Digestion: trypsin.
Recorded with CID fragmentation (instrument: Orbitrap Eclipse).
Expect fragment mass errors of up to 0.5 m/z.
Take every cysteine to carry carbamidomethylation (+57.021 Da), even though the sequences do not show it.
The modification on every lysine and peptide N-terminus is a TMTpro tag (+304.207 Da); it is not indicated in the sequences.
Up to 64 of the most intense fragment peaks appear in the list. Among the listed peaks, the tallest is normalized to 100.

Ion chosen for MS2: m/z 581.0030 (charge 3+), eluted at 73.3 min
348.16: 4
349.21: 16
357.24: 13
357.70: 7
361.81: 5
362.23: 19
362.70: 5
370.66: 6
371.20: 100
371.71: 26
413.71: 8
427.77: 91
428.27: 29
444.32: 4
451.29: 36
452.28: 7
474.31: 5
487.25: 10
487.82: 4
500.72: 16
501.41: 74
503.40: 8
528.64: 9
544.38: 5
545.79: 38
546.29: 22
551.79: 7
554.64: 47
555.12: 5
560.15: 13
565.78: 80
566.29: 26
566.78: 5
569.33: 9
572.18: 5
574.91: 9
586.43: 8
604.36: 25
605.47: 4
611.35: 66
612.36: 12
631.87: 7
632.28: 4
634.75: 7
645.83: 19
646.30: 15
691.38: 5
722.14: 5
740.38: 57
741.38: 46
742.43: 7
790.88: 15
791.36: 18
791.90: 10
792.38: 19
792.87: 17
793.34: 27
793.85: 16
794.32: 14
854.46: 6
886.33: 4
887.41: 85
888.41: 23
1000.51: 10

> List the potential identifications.
VVTHLFECK - confident

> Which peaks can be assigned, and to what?
b4-H2O^2+ (362.23); b4^2+ (371.20); y7^3+ (413.71); b5^2+ (427.77); y4^2+ (444.32); y1 (451.29); y1 M+1 (452.28); y5^2+ (500.72); b6^2+ (501.41); b2 (503.40); b7^2+ (565.78); y6^2+ (569.33); b3-H2O (586.43); b3 (604.36); b3 M+1 (605.47); y2 (611.35); y2 M+1 (612.36); b8^2+ (645.83); y3 (740.38); b5 (854.46); y4 (887.41); y4 M+1 (888.41); y5 (1000.51)

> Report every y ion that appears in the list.
y1, y2, y3, y4, y5, y6 and y7.

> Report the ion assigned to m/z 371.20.
Ion: b4^2+. m/z: 371.20. Corresponds to the first 4 residues (VVTH), charge 2+.

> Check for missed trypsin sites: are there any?
Zero.